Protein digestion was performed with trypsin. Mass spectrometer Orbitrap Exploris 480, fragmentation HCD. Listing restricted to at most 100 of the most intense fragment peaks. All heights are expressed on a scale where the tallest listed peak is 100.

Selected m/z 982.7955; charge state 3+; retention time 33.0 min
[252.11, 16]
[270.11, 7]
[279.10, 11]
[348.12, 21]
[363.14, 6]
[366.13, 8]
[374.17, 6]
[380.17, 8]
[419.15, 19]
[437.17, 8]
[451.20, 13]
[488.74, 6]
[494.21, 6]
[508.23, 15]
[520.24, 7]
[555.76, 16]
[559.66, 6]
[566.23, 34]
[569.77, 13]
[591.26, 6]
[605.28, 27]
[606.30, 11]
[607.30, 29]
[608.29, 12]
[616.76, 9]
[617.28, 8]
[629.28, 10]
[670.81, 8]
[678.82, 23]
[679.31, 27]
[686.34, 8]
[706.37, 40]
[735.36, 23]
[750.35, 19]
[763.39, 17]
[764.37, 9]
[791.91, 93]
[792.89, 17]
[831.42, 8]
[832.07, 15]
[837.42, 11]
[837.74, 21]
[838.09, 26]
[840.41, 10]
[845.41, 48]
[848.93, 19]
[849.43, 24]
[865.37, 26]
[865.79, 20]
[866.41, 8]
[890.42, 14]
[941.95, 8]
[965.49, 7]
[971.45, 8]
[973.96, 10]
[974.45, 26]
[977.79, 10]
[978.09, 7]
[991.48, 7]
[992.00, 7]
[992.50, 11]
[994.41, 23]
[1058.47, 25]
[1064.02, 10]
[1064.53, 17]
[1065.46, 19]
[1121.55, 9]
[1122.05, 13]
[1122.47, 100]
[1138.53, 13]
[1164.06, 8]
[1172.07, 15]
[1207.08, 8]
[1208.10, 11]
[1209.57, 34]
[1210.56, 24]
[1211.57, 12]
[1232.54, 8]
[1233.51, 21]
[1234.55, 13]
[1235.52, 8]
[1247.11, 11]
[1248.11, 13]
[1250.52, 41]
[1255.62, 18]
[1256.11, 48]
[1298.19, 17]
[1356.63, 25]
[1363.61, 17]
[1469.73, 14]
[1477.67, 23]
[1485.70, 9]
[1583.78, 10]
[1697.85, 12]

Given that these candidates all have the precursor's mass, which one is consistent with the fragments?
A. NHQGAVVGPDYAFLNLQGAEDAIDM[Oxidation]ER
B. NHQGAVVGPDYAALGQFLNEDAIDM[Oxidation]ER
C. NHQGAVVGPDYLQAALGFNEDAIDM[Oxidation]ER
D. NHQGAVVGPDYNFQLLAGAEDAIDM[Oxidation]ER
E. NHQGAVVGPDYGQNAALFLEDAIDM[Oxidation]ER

Which one? A, NHQGAVVGPDYAFLNLQGAEDAIDM[Oxidation]ER. Matches among the b and y ions: 28 for A, 17 for B, 15 for C, 17 for D and 15 for E.

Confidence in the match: 99%
Assigned peaks:
  1122.47 y10+
  1256.11 y23++ iso1
  1250.52 y11+
  706.37 b7+
  1209.57 b12+
  566.23 y4+
  607.30 b6+
  605.28 b12++
  679.31 y5+
  865.37 y7+
  1356.63 b13+
  1058.47 y10-CH4SO+
  849.43 b16++ iso1
  1477.67 y13+
  735.36 b14++
  994.41 y8+
  678.82 b13++
  1233.51 y11-NH3+
  1065.46 y9+
  750.35 y6+
  848.93 b16++
  1255.62 y23++
  1363.61 y12+
  763.39 b8+
  252.11 b2+
  508.23 b5+
  1469.73 b14+
  569.77 b11++
  1138.53 b11+
  451.20 y3+
  1211.57 y22-NH3++
  279.10 internal DY
  1247.11 y23-NH3++
  1583.78 b15+
  840.41 b16-NH3++
  616.76 y11-H2O++
  1232.54 y11-H2O+
  380.17 b3+
  270.11 internal GPD
  363.14 b3-NH3+